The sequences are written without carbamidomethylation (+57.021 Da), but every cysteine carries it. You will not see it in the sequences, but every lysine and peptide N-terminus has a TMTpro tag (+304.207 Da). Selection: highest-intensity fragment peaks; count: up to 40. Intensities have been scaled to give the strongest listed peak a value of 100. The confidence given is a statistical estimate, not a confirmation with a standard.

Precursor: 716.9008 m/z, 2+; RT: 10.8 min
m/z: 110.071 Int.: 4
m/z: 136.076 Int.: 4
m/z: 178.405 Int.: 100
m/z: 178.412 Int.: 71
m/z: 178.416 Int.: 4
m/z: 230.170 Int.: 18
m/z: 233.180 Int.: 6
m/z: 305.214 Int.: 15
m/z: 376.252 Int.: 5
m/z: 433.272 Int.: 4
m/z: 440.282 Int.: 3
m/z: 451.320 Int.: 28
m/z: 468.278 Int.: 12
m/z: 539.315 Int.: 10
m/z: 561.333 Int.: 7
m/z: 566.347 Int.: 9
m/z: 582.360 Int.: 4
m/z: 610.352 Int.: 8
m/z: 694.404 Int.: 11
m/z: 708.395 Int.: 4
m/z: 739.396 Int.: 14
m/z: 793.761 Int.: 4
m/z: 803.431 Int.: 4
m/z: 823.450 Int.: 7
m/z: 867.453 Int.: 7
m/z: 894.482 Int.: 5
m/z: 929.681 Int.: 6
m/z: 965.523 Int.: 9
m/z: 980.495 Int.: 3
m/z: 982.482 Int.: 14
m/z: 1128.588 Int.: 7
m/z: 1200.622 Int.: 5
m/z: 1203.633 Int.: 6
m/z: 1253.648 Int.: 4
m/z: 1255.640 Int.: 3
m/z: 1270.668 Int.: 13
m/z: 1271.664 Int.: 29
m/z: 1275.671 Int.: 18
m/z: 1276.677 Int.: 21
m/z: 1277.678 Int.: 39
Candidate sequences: {"YAAEQDK": "99%"}
Mods: only the fixed ones | Calculated monoisotopic mass: 1431.7855 Da | Source protein: Heme oxygenase 2 (HMOX2, P30519) | Neutral mass: 1431.787 Da | Termini: one end was not made by the enzyme
Peaks accounted for: y1 (451.320), intact tag (305.214), b4 (739.396), b6 (982.482), b1 (468.278), y3 (694.404), b2 (539.315), y6 (965.523), y2 (566.347), b3 (610.352), b5 (867.453), y4 (823.450), y5 (894.482), a3 (582.360), immonium Y (136.076), a1 (440.282)

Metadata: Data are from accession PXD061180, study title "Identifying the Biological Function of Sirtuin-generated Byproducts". The sample was sourced from Homo sapiens. Conditions of this sample: strain: HCT116; material: cell lysate; extract: soluble fraction after 48-58 °C heat gradient; multiplexed treatments: water control, O-acetyl-ADP-ribose, ADP-ribose, nicotinamide, NAD, AMP (1 mM each). Digestion: trypsin. The spectra come from Orbitrap Fusion Lumos, and fragmentation was by HCD.